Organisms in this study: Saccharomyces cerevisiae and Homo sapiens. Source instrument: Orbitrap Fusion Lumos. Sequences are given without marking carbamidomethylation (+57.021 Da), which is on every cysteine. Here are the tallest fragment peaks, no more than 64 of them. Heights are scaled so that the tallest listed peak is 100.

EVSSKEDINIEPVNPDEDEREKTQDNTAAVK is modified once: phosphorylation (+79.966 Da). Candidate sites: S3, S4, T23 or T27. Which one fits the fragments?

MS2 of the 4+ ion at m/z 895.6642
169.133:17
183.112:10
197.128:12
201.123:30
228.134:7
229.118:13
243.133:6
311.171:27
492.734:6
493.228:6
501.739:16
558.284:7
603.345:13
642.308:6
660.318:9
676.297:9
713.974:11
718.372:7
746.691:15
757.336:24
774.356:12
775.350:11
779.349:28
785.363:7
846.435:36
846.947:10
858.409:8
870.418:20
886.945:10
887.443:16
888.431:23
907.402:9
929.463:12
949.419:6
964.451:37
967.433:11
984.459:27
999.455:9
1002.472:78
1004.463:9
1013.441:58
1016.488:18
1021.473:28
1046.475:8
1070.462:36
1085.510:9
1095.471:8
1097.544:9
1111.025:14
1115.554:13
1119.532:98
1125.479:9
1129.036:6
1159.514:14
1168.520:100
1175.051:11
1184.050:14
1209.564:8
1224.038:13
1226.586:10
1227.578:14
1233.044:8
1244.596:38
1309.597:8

It is on T23, making the peptide EVSSKEDINIEPVNPDEDEREKT[+79.9663]QDNTAAVK. T23 accounts for y6 at 603.345, y7 at 718.372 and y8 at 846.435, which T27 cannot do. Judged by b9 at 1002.472, y17^2 at 1013.441 and y20^2 at 1168.520, the fit is to T23 and not to S4. On the basis of b9 at 1002.472, y17^2 at 1013.441 and y20^2 at 1168.520, the site that fits is T23, not S3.

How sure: 0.98
Ion assignments: int(PV-CO) = 169.13, int(PV) = 197.13, a2 = 201.12, int(IN) = 228.13, b2 = 229.12, int(IE) = 243.13, int(PVN) = 311.17, b9-H2O^2 = 492.73, b9-NH3^2 = 493.23, b9^2 = 501.74, b10^2 = 558.28, y6 = 603.35, b6-H2O = 642.31, b6 = 660.32, y18^3 = 713.97, y7 = 718.37, b7-H2O = 757.34, b7 = 775.35, y20^3 = 779.35, y13^2 = 785.36, y8 = 846.44, y15-H3PO4^2 = 858.41, b8-H2O = 870.42, b8 = 888.43, y15^2 = 907.40, y9-H3PO4 = 929.46, y17-H3PO4^2 = 964.45, b9-H2O = 984.46, b9 = 1002.47, y17^2 = 1013.44, y18-H3PO4^2 = 1021.47, b10-H2O = 1097.54, b10 = 1115.55, y20-H3PO4^2 = 1119.53, y20-H2O^2 = 1159.51, y20^2 = 1168.52, y21-H3PO4^2 = 1184.05, y21-H2O^2 = 1224.04, b11-H2O = 1226.59, b11-NH3 = 1227.58, y21^2 = 1233.04, b11 = 1244.60